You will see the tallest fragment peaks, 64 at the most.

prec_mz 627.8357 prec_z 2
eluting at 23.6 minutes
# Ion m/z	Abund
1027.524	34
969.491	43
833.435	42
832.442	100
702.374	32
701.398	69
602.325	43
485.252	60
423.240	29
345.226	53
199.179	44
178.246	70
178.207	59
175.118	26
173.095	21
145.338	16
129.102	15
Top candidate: TALHMVAAN(+0.98)GLR (98%)
Modifications: deamidation on N9
Molecular formula: C53H91N17O16S
Matched intensity: 59%
Protein: Uncharacterized protein (I4F81_006651, A0ACC3C2B5)
Residues: 167-178
Precursor neutral mass: 1253.657 Da
Order taken from the database: T1-A2, A7-N9, G10-L11
Peaks accounted for: 832.442 is y8 | 701.398 is y7 | 485.252 is y9(2+) | 345.226 is y3 | 602.325 is y6 | 969.491 is y9 | 423.240 is b4 | 175.118 is y1 | 173.095 is b2

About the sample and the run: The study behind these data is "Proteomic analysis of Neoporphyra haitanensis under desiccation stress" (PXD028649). Organism: Pyropia haitanensis. Experimental condition: material: thalli; treatment: desiccation to 5% relative water content. Digestion was done with trypsin. The mass spectrometer used was Orbitrap Fusion Lumos, with HCD as the fragmentation method.